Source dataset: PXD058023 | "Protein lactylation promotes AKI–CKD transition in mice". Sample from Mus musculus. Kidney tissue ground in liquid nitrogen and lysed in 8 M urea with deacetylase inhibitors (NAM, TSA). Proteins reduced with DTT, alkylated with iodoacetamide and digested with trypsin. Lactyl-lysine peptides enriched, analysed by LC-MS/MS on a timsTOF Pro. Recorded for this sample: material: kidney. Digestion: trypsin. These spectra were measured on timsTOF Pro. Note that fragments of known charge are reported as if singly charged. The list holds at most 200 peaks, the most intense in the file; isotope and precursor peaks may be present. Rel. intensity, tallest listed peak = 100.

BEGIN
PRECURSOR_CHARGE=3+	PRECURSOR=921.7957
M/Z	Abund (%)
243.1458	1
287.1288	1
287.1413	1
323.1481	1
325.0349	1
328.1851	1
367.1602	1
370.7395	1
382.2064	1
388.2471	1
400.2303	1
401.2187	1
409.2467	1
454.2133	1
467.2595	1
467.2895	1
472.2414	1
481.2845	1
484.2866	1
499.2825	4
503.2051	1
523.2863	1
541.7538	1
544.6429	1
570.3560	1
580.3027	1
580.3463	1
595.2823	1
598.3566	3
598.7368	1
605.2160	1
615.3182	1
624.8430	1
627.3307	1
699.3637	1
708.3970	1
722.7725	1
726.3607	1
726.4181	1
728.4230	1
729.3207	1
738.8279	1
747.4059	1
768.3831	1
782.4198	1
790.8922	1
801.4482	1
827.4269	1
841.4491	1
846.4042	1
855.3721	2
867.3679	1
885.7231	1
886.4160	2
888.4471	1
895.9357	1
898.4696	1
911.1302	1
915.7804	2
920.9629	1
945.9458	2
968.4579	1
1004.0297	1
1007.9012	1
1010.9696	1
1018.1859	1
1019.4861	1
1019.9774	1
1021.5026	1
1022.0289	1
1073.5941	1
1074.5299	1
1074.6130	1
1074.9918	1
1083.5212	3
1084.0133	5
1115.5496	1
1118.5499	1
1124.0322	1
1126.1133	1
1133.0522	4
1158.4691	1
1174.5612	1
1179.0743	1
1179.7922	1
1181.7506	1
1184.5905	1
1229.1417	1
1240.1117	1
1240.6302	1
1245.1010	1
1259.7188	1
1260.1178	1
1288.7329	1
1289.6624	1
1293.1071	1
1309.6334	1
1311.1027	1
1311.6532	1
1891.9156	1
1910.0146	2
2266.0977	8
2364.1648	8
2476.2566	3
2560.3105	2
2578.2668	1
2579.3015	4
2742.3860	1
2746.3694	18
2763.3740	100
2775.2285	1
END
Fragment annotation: y3 +YVK at 409.2467, y5 +GG at 523.2863, y6 +G at 580.3027, y8 +DC[+57.0215] at 855.3721, y9 +I at 968.4579, y10^2+ +N at 541.7538, y13^2+ +HEQ at 738.8279, y16^2+ +TVK[+86.0368] at 945.9458, y17^2+ +F at 1019.4861, y18^2+ +Q at 1083.5212, y19^2+ +V at 1133.0522, y20 +V at 2364.1648, y22 +TL at 2578.2668, y22^2+ at 1289.6624, b5 at 499.2825, b6 +V at 598.3566, b7 +Q at 726.4181, b10 +FTV at 1073.5941, b14^2+ at 841.4491, b15^2+ +N at 898.4696, y15-18^2+ at 886.4160, y17-17^2+ at 1010.9696, y18-18^2+ at 1074.5299, y18-17^2+ at 1074.9918, y19-18^2+ at 1124.0322, y22-18 at 2560.3105, b4-18 at 382.2064, b5-18 at 481.2845, b6-18 at 580.3463, b7-18 at 708.3970, b17-17^2+ at 1004.0297, b18-17^2+ at 1084.0133, parent-18^3+ at 915.7804, parent at 2763.3740
Ranked matches:
1. GQTLVVQFTVK[+86.0368]HEQNIDC[+57.0215]GGGYVK [40%]
2. other [60%]